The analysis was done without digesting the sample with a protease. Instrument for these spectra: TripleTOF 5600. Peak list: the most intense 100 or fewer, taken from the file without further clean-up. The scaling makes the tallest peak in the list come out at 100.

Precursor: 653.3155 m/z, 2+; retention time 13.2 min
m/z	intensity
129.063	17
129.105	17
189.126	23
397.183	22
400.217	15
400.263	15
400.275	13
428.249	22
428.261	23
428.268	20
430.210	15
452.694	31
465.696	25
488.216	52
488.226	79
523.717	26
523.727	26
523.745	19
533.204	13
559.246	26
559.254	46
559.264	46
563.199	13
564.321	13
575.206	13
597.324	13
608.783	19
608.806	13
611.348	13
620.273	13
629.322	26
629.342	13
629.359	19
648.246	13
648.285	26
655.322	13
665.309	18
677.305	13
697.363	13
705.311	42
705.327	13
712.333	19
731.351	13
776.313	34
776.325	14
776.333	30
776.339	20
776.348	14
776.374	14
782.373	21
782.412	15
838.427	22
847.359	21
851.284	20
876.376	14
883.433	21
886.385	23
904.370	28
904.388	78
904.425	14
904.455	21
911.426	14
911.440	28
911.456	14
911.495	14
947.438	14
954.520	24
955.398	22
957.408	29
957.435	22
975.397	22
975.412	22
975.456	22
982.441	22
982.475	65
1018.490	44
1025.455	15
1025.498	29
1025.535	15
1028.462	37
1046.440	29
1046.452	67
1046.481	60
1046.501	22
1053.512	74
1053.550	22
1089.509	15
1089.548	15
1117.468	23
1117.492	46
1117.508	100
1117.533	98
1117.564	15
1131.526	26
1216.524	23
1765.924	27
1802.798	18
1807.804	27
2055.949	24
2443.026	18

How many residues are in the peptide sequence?
The peptide has 14 residues.

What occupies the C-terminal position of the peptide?
A (alanine).

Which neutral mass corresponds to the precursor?
Take the m/z, subtract 1.00728, multiply what remains by 2, and you get 1304.616 Da.

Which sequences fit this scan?
ASRDM[+15.9949]AGAQAAAVA
Estimated confidence: 0.99
Lower-ranked matches: -

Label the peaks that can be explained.
189.126 -> y2 | 430.210 -> b4 | 452.694 -> b9^2 | 488.216 -> b10^2 | 523.745 -> b11^2 | 559.246 -> b5-18 | 559.254 -> b12^2 | 608.783 -> b13^2 | 620.273 -> a6 | 648.285 -> b6 | 677.305 -> a7 | 705.311 -> b7 | 712.333 -> b8-64 | 776.333 -> b8 | 886.385 -> b9-18 | 904.388 -> b9 | 911.426 -> b10-64 | 947.438 -> a10 | 957.408 -> b10-18 | 975.412 -> b10 | 982.475 -> b11-64 | 1028.462 -> b11-18 | 1046.481 -> b11 | 1053.512 -> b12-64 | 1089.509 -> a12 | 1117.508 -> b12

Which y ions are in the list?
y2.

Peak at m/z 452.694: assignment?
The peak at m/z 452.694 is b9^2: the first 9 residues (ASRDMAGAQ), charge 2+.